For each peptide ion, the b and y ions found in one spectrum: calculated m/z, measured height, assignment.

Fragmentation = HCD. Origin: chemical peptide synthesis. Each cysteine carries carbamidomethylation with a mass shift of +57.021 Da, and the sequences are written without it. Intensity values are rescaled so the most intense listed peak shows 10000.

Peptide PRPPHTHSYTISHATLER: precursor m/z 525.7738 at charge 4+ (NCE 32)
[175.119,2917] y1
[254.161,4028] b2
[293.166,1666] b5^2
[304.162,417] y2
[343.690,972] b6^2
[351.214,278] b3
[363.698,2778] y6^2
[407.214,1666] y7^2
[412.220,1111] b7^2
[417.246,1389] y3
[455.736,1111] b8^2
[463.756,417] y8^2
[472.241,1389] y12^3
[504.588,1666] b13^3
[505.923,1389] y13^3
[514.280,1111] y9^2
[518.293,7778] y4
[528.267,1945] b14^3
[537.267,1111] b9^2
[561.950,417] b15^3
[583.960,417] y15^3
[585.326,2778] b5
[587.791,2222] b10^2
[589.330,10000] y5
[595.812,833] y10^2
[616.311,1250] y16^3
[639.328,3057] y11^2
[644.333,972] b11^2
[686.373,1111] b6
[687.849,3472] b12^2
[707.857,833] y12^2
[726.389,1945] y6
[758.381,278] y13^2
[813.421,2222] y7
[823.432,417] b7
[875.437,278] y15^2
[926.505,555] y8
[1027.553,555] y9
[1190.616,278] y10
[1277.648,278] y11

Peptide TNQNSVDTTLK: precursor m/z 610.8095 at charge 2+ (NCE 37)
[147.113,4900] y1
[216.098,7402] b2
[260.197,3999] y2
[344.156,1700] b3
[361.245,3701] y3
[458.199,200] b4
[462.292,6699] y4
[545.231,200] b5
[577.319,10000] y5
[676.388,3999] y6
[763.420,7002] y7
[877.463,5801] y8
[1005.521,1400] y9
[1119.564,100] y10

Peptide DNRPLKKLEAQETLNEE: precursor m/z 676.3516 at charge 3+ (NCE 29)
[148.060,5200] y1
[277.103,1600] y2
[386.178,1801] b3
[391.146,1600] y3
[426.756,500] b7^2
[483.298,400] b8^2
[504.230,200] y4
[547.819,600] b9^2
[583.338,1500] b10^2
[596.315,900] b5
[647.367,2200] b11^2
[711.889,4199] b12^2
[724.410,1000] b6
[762.412,7998] b13^2
[818.954,10000] b14^2
[852.505,400] b7
[875.976,8101] b15^2
[940.497,2800] b16^2
[1094.632,300] b9
[1165.669,200] b10

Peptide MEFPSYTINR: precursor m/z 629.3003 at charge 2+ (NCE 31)
[175.119,800] y1
[261.090,6401] b2
[289.162,200] y2
[402.246,200] y3
[408.159,700] b3
[425.725,3501] y7^2
[499.259,1300] y8^2
[503.294,800] y4
[666.357,1200] y5
[753.389,2600] y6
[850.442,10000] y7
[997.510,2600] y8
[1126.553,500] y9

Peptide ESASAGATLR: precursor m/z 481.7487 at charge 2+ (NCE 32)
[175.119,1200] y1
[217.082,600] b2
[288.119,200] b3
[288.203,400] y2
[389.251,1100] y3
[460.288,1100] y4
[517.309,10000] y5
[588.346,5000] y6
[675.378,5000] y7
[746.416,2600] y8
[833.448,600] y9

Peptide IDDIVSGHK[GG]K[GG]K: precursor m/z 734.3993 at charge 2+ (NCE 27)
[147.113,600] y1
[229.118,1200] b2
[344.145,6499] b3
[389.251,1100] y2
[457.229,3101] b4
[506.288,2800] y7^2
[556.298,1300] b5
[562.830,3101] y8^2
[620.344,7002] y9^2
[631.389,2300] y3
[661.347,1801] b10^2
[677.857,3799] y10^2
[768.448,1300] y4
[825.469,3701] y5
[912.501,10000] y6
[1011.569,6099] y7
[1079.548,1000] b9
[1239.680,800] y9

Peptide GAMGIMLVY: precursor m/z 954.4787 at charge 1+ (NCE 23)
[281.150,300] y2
[317.128,400] b4
[430.212,1500] b5
[525.274,800] y4
[561.252,2900] b6
[674.336,6699] b7
[773.405,10000] b8
[826.420,300] y7

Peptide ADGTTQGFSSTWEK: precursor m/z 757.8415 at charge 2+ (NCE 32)
[147.113,1600] y1
[187.071,2000] b2
[244.093,1600] b3
[276.155,1801] y2
[345.140,1400] b4
[446.188,300] b5
[462.235,2900] y3
[535.251,200] y9^2
[563.282,1801] y4
[574.247,400] b6
[585.775,200] y10^2
[631.268,300] b7
[650.314,2100] y5
[722.323,200] y13^2
[737.346,4600] y6
[778.337,100] b8
[884.415,2300] y7
[941.436,10000] y8
[1069.495,2400] y9
[1170.543,3201] y10
[1271.590,300] y11
[1328.612,300] y12

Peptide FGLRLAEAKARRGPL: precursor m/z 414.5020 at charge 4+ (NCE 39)
[132.102,400] y1
[205.097,500] b2
[229.155,1400] y2
[286.176,300] y3
[299.693,200] y5^2
[329.705,100] b6^2
[335.211,400] y6^2
[399.259,600] y7^2
[434.777,3601] y8^2
[442.277,800] y4
[446.609,1600] y12^3
[474.282,400] b4
[484.304,1200] y13^3
[499.299,1200] y9^2
[503.311,10000] y14^3
[534.817,3501] y10^2
[591.359,3201] y11^2
[598.378,100] y5
[658.404,200] b6
[669.415,200] y6

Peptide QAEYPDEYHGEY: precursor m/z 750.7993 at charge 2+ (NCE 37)
[200.103,3501] b2
[329.146,4700] b3
[368.145,200] y3
[505.204,10000] y4
[586.730,400] y9^2
[651.251,200] y10^2
[668.267,1200] y5
[797.310,700] y6
[912.337,700] y7
[1009.390,2000] y8
[1172.453,300] y9

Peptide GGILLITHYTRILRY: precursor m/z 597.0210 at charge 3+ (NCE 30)
[182.081,700] y1
[228.134,3401] b3
[341.218,2100] b4
[411.253,100] y6^2
[454.302,900] b5
[492.785,400] y7^2
[561.314,1100] y8^2
[567.386,100] b6
[611.838,4399] y9^2
[668.380,8999] y10^2
[724.922,10000] y11^2
[781.464,5298] y12^2
[838.006,200] y13^2

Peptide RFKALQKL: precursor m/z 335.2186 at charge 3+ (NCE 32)
[132.102,3799] y1
[251.173,500] y4^2
[252.158,4700] b4^2
[260.197,7798] y2
[286.692,700] y5^2
[304.177,10000] b2
[308.700,1300] b5^2
[372.729,800] b6^2
[388.255,2000] y3
[432.272,9399] b3
[501.340,900] y4
[503.309,5098] b4
[616.393,3301] b5
[744.452,2500] b6

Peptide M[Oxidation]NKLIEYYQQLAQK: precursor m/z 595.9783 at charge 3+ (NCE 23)
[147.113,2600] y1
[275.171,1400] y2
[294.179,500] y5^2
[346.208,3601] y3
[358.208,1801] y6^2
[373.199,800] b6^2
[439.740,2900] y7^2
[454.731,2300] b7^2
[459.293,3101] y4
[503.265,1100] b4
[536.263,1801] b8^2
[585.793,400] y9^2
[587.351,6602] y5
[600.292,2300] b9^2
[616.349,1899] b5
[664.321,3000] b10^2
[715.410,10000] y6
[720.863,1700] b11^2
[745.391,5601] b6
[756.382,1400] b12^2
[820.411,800] b13^2
[878.473,4199] y7
[908.455,9902] b7
[1041.536,1400] y8
[1071.518,2300] b8
[1199.577,700] b9

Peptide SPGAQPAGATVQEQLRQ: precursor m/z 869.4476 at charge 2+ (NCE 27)
[147.076,349] y1
[185.092,349] b2
[242.114,698] b3
[303.178,349] y2
[313.151,1395] b4
[416.262,233] y3
[441.209,3953] b5
[538.262,116] b6
[544.320,349] y4
[609.299,349] b7
[649.347,1628] y12^2
[666.321,116] b8
[673.363,349] y5
[713.376,349] y13^2
[737.358,233] b9
[796.413,581] b16^2
[801.421,814] y6
[825.932,930] y16^2
[900.490,465] y7
[937.474,116] b11
[1001.537,1047] y8
[1072.575,465] y9
[1129.596,1279] y10
[1200.633,581] y11
[1297.686,10000] y12
[1425.745,814] y13
[1553.803,349] y15